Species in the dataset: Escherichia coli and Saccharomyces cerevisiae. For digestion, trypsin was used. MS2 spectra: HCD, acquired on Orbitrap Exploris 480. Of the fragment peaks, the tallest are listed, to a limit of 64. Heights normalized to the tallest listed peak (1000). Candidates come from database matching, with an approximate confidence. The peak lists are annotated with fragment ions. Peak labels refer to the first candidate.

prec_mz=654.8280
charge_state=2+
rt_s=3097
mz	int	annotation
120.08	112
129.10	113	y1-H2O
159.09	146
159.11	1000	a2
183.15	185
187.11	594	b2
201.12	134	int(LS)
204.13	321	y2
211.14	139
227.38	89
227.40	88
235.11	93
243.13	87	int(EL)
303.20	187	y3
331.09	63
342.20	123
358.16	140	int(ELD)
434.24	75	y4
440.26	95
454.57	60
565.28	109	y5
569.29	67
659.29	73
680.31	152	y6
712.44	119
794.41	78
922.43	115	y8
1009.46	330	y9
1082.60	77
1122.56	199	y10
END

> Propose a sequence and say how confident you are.
* SVLSELDMMVGK - almost certain, 99%

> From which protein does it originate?
Chromosome partition protein MukE (mukE, Q8XDG1, Escherichia coli), residues 77 to 88.

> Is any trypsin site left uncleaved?
Missed sites: 0.

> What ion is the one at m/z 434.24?
The ion y4 gives the peak at m/z 434.24; it corresponds to the last 4 residues (MVGK), charge 1+.